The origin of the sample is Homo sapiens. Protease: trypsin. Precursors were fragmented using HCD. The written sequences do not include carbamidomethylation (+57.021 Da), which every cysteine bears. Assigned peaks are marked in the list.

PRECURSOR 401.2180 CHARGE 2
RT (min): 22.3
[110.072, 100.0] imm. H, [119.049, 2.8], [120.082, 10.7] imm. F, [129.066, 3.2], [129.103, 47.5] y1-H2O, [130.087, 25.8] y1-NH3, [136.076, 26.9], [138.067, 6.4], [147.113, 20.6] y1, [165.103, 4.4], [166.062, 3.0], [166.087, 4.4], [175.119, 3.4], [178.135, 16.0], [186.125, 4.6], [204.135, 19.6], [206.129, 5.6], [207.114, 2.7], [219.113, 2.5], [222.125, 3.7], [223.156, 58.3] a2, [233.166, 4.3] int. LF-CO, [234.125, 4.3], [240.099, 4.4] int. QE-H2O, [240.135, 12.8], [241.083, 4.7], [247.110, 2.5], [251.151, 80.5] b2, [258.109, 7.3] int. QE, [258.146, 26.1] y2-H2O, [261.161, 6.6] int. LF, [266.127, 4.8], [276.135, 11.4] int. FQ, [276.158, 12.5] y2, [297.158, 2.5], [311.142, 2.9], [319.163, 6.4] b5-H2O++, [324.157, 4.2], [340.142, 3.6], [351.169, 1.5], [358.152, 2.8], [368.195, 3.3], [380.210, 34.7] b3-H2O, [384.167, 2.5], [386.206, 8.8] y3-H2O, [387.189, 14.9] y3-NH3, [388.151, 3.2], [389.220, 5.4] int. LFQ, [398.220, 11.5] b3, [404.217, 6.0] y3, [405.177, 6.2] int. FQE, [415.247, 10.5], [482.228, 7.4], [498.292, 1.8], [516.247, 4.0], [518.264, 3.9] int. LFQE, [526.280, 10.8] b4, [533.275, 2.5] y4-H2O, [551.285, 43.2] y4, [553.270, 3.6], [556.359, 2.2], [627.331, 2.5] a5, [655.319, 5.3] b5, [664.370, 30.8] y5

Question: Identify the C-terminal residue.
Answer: Lysine (K).

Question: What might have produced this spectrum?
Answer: HLFQEK (98%)

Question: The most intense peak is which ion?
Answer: For m/z 110.072, the assignment is imm. H: the immonium ion of histidine.

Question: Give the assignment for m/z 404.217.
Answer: The annotation at m/z 404.217 is y3, which stands for the last 3 residues (QEK), charge 1+.